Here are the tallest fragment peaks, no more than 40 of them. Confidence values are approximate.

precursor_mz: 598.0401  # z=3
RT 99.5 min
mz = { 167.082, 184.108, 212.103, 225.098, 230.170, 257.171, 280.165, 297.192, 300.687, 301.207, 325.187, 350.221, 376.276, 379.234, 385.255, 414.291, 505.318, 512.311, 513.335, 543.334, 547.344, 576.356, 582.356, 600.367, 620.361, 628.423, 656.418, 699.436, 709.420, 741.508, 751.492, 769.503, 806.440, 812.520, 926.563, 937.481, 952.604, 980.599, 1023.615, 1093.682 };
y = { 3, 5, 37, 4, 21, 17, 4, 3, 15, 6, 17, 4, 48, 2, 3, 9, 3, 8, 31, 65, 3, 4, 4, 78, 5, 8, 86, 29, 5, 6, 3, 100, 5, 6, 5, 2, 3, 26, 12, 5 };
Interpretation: [+229.1629]-ALEILPNLVSHK[+229.1629] - 0.99
Modifications: a TMT 6/10/11-plex tag on the N-terminus and a TMT 6/10/11-plex tag on K12 | Error: -2.2 ppm | Backbone bonds with an ion: 11 of 11 | Species: Drosophila melanogaster | Order not fixed by the main ion series: none
Marked peaks:
mz,ion
184.108,internal PN-CO
212.103,internal PN
225.098,internal SH
230.170,tag ion
257.171,y2++
300.687,y3++
301.207,b1
325.187,internal LPN
350.221,y4++
376.276,y1
414.291,b2
512.311,y7++
513.335,y2
543.334,b3
582.356,y3-H2O
600.367,y3
628.423,a4
656.418,b4
699.436,y4
741.508,a5
751.492,b5-H2O
769.503,b5
812.520,y5
926.563,y6
952.604,a7
980.599,b7
1023.615,y7
1093.682,b8

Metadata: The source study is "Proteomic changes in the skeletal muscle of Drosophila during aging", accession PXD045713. Sample: Drosophila melanogaster. Conditions of this sample: run type: fraction series; strain: w1118; material: thorax (skeletal muscle), male; mixed conditions: age 1 week and 8 weeks; fraction: 11. The proteins were cleaved with trypsin. The peptide ions were fragmented by HCD; the mass spectrometer was Orbitrap Fusion.